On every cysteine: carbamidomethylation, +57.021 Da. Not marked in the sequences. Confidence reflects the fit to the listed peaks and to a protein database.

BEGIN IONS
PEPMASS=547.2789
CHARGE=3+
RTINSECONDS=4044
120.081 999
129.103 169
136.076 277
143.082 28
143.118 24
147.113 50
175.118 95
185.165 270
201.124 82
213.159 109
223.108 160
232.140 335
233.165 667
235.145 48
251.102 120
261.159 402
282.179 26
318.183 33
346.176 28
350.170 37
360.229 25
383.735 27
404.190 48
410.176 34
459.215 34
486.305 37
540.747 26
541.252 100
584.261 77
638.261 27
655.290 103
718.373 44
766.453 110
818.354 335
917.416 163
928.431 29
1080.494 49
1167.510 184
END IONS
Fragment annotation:
y1 +R	175.118
y2 +G	232.140
y4 +GD	404.190
y5 +H	541.252
y6 +N	655.290
y7 +Y	818.354
y8 +V	917.416
y8^2	459.215
y9 +Y	1080.494
y9^2	540.747
y10 +S	1167.510
y10^2	584.261
b2 +FL	261.159
b3 +V	360.229
y6-NH3	638.261
a2	233.165
int(LV-CO)	185.165
int(IS)	201.124
int(LV)	213.159
int(SY-CO)	223.108
int(SY)	251.102
int(SYV)	350.170
imm. F	120.081
imm. Y	136.076
Suggested sequence: FLVISYVYNHGDGR, confident, 99%
PTMs: none
Formula: C76H110N20O21
Monoisotopic mass: 1638.8154 Da
Bonds covered: 11 of 13
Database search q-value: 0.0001
Neutral mass: 1638.815 Da
Order taken from the database: F1-L2, G11-D12

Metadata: Source organism: Dreissena polymorpha. enzyme=trypsin. Instrument of acquisition: Q Exactive HF.